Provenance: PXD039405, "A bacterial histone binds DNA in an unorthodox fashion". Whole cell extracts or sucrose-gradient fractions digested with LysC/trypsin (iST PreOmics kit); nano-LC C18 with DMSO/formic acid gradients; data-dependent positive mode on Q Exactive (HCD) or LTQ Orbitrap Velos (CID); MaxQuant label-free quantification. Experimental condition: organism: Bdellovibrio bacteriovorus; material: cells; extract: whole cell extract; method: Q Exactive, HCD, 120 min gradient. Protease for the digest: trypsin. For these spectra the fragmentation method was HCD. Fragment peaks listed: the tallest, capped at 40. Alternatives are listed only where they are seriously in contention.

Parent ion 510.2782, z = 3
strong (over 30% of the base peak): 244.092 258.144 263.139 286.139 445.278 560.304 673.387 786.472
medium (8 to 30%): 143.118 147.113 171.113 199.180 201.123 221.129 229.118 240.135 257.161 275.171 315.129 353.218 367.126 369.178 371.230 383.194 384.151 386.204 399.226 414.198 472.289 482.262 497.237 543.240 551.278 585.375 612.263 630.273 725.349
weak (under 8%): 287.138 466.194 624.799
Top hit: AGDAVESIILDGIQK, 0.99
Modifications: none; Formula: C66H113N17O24; Calculated mass: 1527.8144 Da; Backbone bonds with an ion: 11 of 14; Protein match: Peptidyl-tRNA hydrolase (pth, Q6MJR3); Residues: 166-180; Protein's organism: Bdellovibrio bacteriovorus; Measured neutral mass: 1527.813 Da
Fragment matches:
ion	m/z
AV-CO internal	143.12
y1	147.11
AV internal	171.11
SI internal	201.12
VE internal	229.12
b3	244.09
y2-H2O	257.16
y2-NH3	258.14
y2	275.17
DAV internal	286.14
b4	315.13
y3-NH3	371.23
a5	386.20
ILDG internal	399.23
b5	414.20
y4	445.28
b6	543.24
y5	560.30
b7-H2O	612.26
b7	630.27
y6	673.39
b8-H2O	725.35
y7	786.47